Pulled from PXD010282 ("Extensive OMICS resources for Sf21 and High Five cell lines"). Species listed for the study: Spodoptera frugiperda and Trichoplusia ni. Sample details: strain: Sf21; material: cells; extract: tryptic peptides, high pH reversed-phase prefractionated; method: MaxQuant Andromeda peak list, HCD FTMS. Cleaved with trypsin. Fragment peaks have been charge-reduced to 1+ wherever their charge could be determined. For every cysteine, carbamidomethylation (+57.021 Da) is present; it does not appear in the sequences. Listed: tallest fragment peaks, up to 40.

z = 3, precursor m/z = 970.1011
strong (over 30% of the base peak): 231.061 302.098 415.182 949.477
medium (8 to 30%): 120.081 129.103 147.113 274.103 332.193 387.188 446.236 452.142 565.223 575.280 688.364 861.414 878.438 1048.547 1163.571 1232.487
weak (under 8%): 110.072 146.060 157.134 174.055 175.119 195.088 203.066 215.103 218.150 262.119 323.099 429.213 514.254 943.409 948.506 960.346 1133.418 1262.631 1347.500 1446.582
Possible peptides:
1. DDAIVCNIGHFDCEVDVAW(+3.99)LENNAK (strong, 90%)
Modified residues: oxidation to kynurenine on W19
Molecular formula: C123H186N34O44S2
Calculated monoisotopic mass: 2907.2804 Da
Backbone bonds with an ion: 15 of 24
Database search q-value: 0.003
Protein: Adenosylhomocysteinase (LOC118273496, A0A2H1VCY7)
Protein's organism: Spodoptera frugiperda
Stretches of unproven order: C6-E14
Matched peaks:
* 110.072 = imm H
* 120.081 = imm F
* 129.103 = y_1-H2O
* 147.113 = y_1
* 195.088 = internal GH
* 203.066 = a_2
* 215.103 = internal VD
* 218.150 = y_2
* 231.061 = b_2
* 262.119 = internal AW(+3.99)
* 274.103 = a_3
* 302.098 = b_3
* 332.193 = y_3
* 387.188 = a_4
* 415.182 = b_4
* 429.213 = y_4-NH3
* 446.236 = y_4
* 514.254 = b_5
* 575.280 = y_5
* 688.364 = y_6
* 861.414 = y_7-NH3
* 878.438 = y_7
* 949.477 = y_8
* 1048.547 = y_9
* 1163.571 = y_10
* 1262.631 = y_11